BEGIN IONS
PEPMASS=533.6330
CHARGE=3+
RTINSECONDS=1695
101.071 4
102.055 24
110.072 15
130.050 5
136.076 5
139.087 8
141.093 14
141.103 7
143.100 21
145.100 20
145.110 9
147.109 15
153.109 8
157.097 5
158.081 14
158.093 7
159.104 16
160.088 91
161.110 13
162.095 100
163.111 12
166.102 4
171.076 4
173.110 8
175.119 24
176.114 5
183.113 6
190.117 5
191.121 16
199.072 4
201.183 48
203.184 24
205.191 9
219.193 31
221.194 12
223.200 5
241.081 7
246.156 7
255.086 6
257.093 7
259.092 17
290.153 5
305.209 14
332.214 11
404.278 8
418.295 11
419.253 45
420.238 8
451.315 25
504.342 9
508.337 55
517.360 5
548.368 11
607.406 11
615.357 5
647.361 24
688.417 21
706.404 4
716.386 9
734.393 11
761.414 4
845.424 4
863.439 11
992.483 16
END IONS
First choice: [+304.2054]-NIDSEEVGK[+304.2054], probability 99%
Modified residues: an iTRAQ 8-plex tag on the N-terminus and an iTRAQ 8-plex tag on K9
Formula: C54[13C]14H115N17[15N]2O24
Precursor error: -0.1 ppm
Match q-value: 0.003
From protein: Collagen alpha-3(VI) chain (COL6A3, P12111)
Protein positions: 1780-1788
Taxon: Homo sapiens
Precursor neutral mass: 1597.877 Da
Peak labels: 451.315 -> y1, 508.337 -> y2, 607.406 -> y3, 419.253 -> b1, 647.361 -> b3, 734.393 -> b4, 863.439 -> b5, 992.483 -> b6, 246.156 -> y2-NH3++, 716.386 -> b4-H2O, 845.424 -> b5-H2O, 504.342 -> a2, 706.404 -> a4, 102.055 -> imm E, 305.209 -> whole tag

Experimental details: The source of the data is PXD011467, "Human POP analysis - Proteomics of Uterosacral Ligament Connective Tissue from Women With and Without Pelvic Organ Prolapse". Organism: Homo sapiens. Experimental condition: material: uterosacral ligament connective tissue. The proteins had been digested by trypsin. Recorded on Q Exactive.